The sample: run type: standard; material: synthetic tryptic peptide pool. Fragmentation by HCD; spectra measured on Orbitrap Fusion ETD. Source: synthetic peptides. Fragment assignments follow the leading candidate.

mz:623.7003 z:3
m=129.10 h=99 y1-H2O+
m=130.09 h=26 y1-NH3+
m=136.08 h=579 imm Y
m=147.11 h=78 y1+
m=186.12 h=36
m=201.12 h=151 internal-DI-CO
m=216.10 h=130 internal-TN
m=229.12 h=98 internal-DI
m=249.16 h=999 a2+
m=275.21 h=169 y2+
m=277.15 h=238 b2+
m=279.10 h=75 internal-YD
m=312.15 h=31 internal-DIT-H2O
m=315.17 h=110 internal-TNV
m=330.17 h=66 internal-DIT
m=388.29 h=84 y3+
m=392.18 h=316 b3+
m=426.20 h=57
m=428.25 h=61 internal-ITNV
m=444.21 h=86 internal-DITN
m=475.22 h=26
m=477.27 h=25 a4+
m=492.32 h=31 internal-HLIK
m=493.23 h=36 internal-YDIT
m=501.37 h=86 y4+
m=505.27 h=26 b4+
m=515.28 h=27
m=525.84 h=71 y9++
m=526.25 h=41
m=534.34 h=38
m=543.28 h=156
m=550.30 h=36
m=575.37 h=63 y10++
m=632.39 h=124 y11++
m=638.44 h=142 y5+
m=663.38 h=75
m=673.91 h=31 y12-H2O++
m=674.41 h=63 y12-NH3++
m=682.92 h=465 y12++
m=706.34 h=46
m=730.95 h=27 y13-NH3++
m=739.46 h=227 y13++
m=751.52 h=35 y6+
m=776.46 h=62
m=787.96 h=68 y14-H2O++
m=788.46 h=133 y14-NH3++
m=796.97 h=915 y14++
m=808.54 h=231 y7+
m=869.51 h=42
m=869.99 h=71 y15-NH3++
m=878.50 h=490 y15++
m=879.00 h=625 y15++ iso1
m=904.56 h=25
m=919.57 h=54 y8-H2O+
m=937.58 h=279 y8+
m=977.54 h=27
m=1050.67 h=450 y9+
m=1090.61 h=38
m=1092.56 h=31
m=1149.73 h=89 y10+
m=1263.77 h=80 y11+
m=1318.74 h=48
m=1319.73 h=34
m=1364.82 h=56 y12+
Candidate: IYDITNVLEGIHLIKK
ID confidence: 99%
Calculated monoisotopic mass: 1868.0771 Da
Error: +1.0 ppm
Share of listed intensity explained: 91%
Bond coverage: 15 of 15
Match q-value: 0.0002